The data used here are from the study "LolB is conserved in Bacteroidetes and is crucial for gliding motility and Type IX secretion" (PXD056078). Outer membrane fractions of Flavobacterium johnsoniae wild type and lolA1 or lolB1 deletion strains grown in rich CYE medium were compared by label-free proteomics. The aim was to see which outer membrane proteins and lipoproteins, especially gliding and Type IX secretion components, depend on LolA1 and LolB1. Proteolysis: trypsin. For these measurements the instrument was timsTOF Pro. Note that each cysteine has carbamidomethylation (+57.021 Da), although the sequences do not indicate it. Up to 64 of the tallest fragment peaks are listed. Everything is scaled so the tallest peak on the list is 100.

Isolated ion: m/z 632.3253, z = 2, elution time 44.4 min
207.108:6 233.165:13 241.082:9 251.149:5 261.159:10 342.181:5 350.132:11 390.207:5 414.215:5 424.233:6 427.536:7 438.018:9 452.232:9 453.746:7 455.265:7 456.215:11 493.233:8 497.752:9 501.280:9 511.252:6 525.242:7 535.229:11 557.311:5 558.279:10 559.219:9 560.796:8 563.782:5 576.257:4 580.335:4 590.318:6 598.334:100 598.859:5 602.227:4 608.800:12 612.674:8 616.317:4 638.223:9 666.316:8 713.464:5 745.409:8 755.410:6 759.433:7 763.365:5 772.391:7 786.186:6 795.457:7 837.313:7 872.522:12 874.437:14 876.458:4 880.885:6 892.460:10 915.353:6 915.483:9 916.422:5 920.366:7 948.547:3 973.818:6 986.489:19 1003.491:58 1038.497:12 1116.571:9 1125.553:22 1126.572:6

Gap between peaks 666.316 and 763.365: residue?
They sit 97.049 apart, and that matches proline (P) (residue mass 97.053).

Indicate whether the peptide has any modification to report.
No modification to report.

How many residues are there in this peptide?
A total of 10 residues.

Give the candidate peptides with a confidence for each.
{"FLEEFPPAWK": 0.99}

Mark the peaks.
- 233.17: a2
- 261.16: b2
- 342.18: internal-FPP
- 390.21: b3
- 452.23: internal-PPAW
- 493.23: y8-H2O++
- 501.28: y4
- 598.33: y5
- 666.32: b5
- 745.41: y6
- 763.37: b6
- 874.44: y7
- 1003.49: y8
- 1116.57: y9

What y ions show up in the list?
y4, y5, y6, y7, y8 and y9.

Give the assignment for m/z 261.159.
m/z: 261.159 | Ion: b2 | Description: the first 2 residues (FL), charge 1+